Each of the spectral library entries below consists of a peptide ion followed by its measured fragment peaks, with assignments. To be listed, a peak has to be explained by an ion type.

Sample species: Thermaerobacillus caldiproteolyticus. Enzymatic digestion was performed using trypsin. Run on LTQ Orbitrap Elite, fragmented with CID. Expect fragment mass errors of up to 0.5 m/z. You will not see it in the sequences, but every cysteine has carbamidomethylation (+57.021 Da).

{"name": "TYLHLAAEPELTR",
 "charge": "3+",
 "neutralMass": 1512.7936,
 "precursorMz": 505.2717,
 "mzs": [175.07, 237.10, 265.06, 276.14, 308.22, 389.24, 390.15, 441.25, 450.37, 518.25, 519.27, 615.36, 616.66, 625.61, 628.40, 699.38, 700.56, 770.34, 771.43, 899.49, 900.47],
 "intensities": [29, 79, 60, 113, 999, 173, 38, 153, 527, 130, 39, 761, 287, 273, 24, 59, 22, 79, 18, 494, 162],
 "label": ["y1", "a2", "b2", "y2", "y5^2+", "y3", "y3 M+1", "b8-18^2+", "b8^2+", "y4", "y4 M+1", "y5", "y11-18^2+ or y11-17^2+", "y11^2+", "b5", "b6", "b6 M+1", "b7", "b7 M+1", "b8", "b8 M+1"]}
How sure: confident

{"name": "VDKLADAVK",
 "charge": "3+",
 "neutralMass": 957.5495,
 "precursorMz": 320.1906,
 "mzs": [147.00, 246.08, 372.86, 430.34, 432.23],
 "intensities": [71, 74, 168, 999, 78],
 "label": ["y1", "y2", "y7^2+", "y8^2+", "y4"]}
How sure: confident